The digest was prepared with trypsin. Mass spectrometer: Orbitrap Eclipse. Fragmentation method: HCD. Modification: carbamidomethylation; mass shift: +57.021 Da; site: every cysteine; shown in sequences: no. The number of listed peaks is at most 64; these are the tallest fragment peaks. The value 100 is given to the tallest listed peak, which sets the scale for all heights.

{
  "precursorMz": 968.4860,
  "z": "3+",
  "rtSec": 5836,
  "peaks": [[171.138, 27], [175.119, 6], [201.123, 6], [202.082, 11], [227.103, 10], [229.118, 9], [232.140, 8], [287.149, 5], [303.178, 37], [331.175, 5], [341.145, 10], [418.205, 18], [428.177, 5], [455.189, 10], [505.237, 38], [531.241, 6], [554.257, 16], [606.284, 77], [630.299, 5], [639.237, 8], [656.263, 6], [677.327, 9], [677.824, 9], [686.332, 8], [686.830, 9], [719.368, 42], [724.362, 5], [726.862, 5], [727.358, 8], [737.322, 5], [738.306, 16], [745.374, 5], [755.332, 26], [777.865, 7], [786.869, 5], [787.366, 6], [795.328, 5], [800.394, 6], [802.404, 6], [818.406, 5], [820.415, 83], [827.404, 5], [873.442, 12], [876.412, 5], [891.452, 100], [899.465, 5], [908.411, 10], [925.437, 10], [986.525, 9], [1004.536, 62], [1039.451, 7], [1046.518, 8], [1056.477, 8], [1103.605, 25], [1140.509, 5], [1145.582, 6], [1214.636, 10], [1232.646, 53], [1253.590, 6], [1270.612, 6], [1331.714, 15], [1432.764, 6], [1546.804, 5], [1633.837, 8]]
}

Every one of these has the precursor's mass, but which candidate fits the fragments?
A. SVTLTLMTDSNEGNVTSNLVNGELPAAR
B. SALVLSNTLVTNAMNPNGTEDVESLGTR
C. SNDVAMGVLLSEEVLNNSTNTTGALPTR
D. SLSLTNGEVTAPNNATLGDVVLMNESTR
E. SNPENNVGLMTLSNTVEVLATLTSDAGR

Candidate E: SNPENNVGLMTLSNTVEVLATLTSDAGR. Totals of matched b and y ions: 1 for A, 1 for B, 3 for C, 5 for D and 23 for E.

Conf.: confident
Interpreted peaks: y9 891.45; y8 820.42; y6 606.28; y10 1004.54; y12 1232.65; y7 719.37; y5 505.24; y3 303.18; b7 755.33; y11 1103.61; y4 418.21; int(PENNV) 554.26; b7-NH3 738.31; y13 1331.71; y9-H2O 873.44; b2 202.08; y12-H2O 1214.64; b9 925.44; b9-NH3 908.41; int(NPEN) 455.19; int(NPE) 341.15; int(PE) 227.10; y10-H2O 986.53; int(VE) 229.12; b6-NH3 639.24; y16 1633.84; y2 232.14; b10 1056.48; b10-NH3 1039.45; b6 656.26; b12-NH3 1253.59; int(LS) 201.12; y1 175.12; b12 1270.61; y14 1432.76; y8-H2O 802.40; b4 428.18; b7-H2O 737.32; y15 1546.80; b8-NH3 795.33; b11-NH3 1140.51